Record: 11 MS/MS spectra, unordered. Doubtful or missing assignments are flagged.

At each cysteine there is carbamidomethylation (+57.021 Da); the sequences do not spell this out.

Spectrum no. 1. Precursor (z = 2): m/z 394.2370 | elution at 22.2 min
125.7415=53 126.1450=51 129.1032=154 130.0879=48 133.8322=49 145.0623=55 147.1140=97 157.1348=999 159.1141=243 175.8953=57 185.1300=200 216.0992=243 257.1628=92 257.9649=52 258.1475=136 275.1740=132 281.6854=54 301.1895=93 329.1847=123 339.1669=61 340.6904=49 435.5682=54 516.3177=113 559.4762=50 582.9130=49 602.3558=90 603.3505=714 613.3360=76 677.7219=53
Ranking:
  ALSGALQK 85%
  something unlisted 15%
Modifications: none
Bond coverage: 5 of 7
Species: Trichoplusia ni
Peaks accounted for: {"y1-18": 129.1032, "y1-17": 130.0879, "SG internal": 145.0623, "y1": 147.1140, "a2": 157.1348, "b2": 185.1300, "SGA internal": 216.0992, "y2-18": 257.1628, "y2-17": 258.1475, "y2": 275.1740, "a4": 301.1895, "b4": 329.1847, "y5": 516.3177, "y6": 603.3505}

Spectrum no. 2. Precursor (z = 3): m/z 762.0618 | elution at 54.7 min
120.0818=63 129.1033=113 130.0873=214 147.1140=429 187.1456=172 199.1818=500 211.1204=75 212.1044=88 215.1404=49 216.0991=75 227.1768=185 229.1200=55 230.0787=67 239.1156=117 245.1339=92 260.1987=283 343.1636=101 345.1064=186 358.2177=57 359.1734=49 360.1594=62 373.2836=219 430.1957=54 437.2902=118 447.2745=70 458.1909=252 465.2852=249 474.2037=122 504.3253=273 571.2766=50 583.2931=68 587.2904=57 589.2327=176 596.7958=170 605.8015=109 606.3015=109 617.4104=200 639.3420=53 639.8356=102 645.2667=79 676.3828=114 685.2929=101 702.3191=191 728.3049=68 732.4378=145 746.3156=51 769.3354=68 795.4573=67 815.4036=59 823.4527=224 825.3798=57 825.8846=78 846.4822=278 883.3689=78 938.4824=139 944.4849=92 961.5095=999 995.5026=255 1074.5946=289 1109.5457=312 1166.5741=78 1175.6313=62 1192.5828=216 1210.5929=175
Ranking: no peptide assigned

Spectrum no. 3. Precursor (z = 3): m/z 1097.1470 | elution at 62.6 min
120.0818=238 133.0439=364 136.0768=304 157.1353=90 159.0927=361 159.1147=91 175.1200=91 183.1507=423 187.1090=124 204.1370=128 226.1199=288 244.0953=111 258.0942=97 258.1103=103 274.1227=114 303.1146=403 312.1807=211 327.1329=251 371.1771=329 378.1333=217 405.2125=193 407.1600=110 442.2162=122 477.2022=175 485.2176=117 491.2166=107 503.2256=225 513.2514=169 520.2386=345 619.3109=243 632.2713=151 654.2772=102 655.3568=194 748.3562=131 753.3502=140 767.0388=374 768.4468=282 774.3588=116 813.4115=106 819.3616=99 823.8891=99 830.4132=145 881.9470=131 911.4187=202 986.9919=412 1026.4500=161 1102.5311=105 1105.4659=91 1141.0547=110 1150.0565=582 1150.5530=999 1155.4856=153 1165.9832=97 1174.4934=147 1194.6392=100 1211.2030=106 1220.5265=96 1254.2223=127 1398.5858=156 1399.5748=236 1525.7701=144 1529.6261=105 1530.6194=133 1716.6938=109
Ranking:
  VSASWALDLPQYNEWMNEEDYEVDSNGK 90%
Modifications: none
Bond coverage: 12 of 27
Species: Trichoplusia ni
Peaks accounted for: {"Y immonium": 136.0768, "W immonium": 159.0927, "a2": 159.1147, "b2": 187.1090, "y2": 204.1370, "y4": 405.2125, "YNE internal": 407.1600, "b5-18": 513.2514, "y5": 520.2386, "y6": 619.3109, "PQYNE internal": 632.2713, "y7": 748.3562, "b8": 830.4132, "y8": 911.4187, "y9": 1026.4500, "y10": 1155.4856, "y12": 1398.5858, "y13": 1529.6261, "y13 isotope": 1530.6194}

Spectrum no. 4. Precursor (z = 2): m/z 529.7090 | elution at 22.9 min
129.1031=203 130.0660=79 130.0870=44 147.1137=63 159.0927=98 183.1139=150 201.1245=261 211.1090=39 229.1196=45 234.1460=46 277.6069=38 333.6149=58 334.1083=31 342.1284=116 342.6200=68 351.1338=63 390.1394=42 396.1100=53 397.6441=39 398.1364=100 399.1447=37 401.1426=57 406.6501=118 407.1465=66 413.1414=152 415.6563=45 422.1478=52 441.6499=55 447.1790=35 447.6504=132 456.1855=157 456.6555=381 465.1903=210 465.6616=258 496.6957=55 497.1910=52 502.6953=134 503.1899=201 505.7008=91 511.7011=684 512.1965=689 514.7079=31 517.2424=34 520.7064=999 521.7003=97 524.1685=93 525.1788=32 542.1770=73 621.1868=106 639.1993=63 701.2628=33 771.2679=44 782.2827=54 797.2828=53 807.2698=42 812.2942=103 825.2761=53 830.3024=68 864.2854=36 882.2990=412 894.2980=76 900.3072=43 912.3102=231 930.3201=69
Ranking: no peptide assigned

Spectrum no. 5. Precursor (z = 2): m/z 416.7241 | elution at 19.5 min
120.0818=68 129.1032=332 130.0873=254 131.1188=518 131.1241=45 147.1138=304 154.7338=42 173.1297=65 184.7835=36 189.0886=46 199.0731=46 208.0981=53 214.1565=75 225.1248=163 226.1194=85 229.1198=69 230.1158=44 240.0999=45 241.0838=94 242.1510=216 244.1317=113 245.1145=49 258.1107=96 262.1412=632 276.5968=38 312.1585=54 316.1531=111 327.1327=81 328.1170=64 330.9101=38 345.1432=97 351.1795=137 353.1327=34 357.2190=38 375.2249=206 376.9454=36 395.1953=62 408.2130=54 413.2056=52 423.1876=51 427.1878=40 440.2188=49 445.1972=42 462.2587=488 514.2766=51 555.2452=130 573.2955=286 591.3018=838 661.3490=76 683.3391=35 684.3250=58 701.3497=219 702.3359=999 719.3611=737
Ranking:
  IQESLDK 95%
Modifications: none
Bond coverage: 6 of 6
Peaks accounted for: {"y1-18": 129.1032, "y1-17": 130.0873, "y1": 147.1138, "a2": 214.1565, "b2-17": 225.1248, "LD internal": 229.1198, "QE-28 internal": 230.1158, "QE-18 internal": 240.0999, "b2": 242.1510, "y2-18": 244.1317, "y2-17": 245.1145, "QE internal": 258.1107, "y2": 262.1412, "SLD internal": 316.1531, "QES-18 internal": 327.1327, "QES internal": 345.1432, "y6-18^2": 351.1795, "y3-18": 357.2190, "y3": 375.2249, "p-17^2": 408.2130, "b4-18": 440.2188, "ESLD internal": 445.1972, "y4": 462.2587, "y5-18": 573.2955, "y5": 591.3018, "y6-18": 701.3497, "y6-17": 702.3359, "y6": 719.3611}

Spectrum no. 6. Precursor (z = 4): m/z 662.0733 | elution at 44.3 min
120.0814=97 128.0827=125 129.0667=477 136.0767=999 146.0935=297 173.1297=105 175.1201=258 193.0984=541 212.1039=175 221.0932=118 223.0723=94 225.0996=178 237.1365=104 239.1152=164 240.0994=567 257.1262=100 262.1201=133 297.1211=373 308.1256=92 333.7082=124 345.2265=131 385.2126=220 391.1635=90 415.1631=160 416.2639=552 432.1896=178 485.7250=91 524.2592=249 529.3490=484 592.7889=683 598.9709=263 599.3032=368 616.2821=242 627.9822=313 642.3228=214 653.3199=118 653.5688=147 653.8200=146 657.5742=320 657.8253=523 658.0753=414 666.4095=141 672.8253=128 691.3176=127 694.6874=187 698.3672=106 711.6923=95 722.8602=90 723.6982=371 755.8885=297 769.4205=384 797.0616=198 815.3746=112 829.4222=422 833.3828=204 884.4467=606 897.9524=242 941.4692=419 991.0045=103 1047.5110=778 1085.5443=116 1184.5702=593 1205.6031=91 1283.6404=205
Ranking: no confident match

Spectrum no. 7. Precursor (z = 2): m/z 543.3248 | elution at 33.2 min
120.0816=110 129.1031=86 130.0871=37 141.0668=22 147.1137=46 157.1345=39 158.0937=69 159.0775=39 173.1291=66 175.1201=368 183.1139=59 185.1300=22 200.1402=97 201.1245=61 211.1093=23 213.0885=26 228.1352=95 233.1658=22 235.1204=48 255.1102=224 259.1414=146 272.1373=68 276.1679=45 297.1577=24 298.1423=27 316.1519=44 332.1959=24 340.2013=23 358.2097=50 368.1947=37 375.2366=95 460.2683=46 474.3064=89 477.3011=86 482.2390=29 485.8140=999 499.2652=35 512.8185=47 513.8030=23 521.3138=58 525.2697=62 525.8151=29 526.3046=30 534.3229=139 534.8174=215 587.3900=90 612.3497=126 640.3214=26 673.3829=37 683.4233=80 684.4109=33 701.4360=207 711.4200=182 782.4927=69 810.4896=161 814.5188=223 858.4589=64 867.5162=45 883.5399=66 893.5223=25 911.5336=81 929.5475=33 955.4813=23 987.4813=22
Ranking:
  DRLNLVVTR 99%
Modifications: none
Bond coverage: 8 of 8
Species: Trichoplusia ni
Peaks accounted for: {"y1-17": 158.0937, "VT-28 internal": 173.1291, "y1": 175.1201, "VT-18 internal": 183.1139, "LN-28 internal": 200.1402, "VT internal": 201.1245, "LN internal": 228.1352, "b2-17": 255.1102, "y2-17": 259.1414, "b2": 272.1373, "y2": 276.1679, "y3-17": 358.2097, "b3-17": 368.1947, "y3": 375.2366, "y4": 474.3064, "y8-17^2": 477.3011, "b4-17": 482.2390, "y8^2": 485.8140, "b4": 499.2652, "p-18^2": 534.3229, "p-17^2": 534.8174, "y5": 587.3900, "b5": 612.3497, "y6-18": 683.4233, "y6-17": 684.4109, "y6": 701.4360, "b6": 711.4200, "a7": 782.4927, "b7": 810.4896, "y7": 814.5188, "a8": 883.5399, "b8-18": 893.5223, "b8": 911.5336}

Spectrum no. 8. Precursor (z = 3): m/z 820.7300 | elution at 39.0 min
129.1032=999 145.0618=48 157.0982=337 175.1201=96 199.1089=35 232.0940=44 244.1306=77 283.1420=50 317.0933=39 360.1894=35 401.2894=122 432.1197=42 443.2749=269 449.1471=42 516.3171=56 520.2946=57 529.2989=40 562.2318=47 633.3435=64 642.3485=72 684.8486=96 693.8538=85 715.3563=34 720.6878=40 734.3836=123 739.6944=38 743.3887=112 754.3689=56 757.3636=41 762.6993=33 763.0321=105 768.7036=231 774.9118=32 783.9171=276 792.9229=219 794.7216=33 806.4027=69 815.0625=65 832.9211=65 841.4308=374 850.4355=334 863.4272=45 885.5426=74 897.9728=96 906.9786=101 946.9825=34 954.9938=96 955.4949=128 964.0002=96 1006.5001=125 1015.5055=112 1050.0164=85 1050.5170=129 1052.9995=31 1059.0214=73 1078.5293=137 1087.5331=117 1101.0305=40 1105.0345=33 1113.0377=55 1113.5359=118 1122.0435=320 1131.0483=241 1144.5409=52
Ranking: unknown

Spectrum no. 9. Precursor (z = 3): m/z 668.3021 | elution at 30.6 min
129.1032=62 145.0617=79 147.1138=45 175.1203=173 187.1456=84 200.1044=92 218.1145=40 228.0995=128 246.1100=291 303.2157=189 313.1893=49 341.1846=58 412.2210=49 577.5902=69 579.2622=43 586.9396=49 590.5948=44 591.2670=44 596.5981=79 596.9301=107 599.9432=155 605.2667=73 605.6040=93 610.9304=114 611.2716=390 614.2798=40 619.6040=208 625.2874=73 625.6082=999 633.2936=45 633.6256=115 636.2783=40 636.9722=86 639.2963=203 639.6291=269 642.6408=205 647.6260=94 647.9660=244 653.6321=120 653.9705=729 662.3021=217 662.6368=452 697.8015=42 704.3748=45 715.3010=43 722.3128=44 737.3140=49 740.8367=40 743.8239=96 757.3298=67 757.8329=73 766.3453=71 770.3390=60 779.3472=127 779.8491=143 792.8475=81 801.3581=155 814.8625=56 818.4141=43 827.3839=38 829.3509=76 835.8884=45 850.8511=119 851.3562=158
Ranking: none found

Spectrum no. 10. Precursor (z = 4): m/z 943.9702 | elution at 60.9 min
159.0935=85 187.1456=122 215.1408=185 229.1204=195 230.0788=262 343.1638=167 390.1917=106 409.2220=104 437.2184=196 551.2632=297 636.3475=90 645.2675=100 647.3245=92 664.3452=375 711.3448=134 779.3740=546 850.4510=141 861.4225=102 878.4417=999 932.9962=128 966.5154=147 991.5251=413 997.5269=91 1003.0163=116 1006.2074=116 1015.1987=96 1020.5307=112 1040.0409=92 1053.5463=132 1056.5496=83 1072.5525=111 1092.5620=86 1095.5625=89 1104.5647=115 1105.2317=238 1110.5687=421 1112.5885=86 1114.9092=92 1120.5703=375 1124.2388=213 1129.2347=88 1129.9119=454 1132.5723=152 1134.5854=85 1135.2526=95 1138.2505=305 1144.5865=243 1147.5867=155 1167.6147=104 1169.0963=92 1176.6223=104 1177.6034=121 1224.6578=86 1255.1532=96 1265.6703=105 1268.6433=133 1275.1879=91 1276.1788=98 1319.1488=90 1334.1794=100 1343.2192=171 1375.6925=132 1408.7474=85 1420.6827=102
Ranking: no peptide assigned

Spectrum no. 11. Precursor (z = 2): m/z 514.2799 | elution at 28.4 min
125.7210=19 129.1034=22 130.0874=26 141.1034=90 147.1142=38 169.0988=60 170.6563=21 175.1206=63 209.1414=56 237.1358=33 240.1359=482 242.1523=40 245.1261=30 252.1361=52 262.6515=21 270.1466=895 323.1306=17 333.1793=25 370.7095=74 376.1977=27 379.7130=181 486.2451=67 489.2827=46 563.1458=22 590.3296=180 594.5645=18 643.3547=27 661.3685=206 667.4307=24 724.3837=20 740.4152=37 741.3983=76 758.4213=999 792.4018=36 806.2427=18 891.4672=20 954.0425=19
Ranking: no peptide assigned

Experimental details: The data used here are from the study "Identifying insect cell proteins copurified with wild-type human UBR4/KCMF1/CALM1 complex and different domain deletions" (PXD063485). Sample source (organism): Trichoplusia ni. Recorded for this sample: strain: High Five cells; material: purified recombinant human UBR4/KCMF1/CALM1 complex with copurified insect proteins; extract: HisTrap affinity and size-exclusion purification. Digestion was done with trypsin. Recorded with HCD fragmentation (instrument: Orbitrap Exploris 480).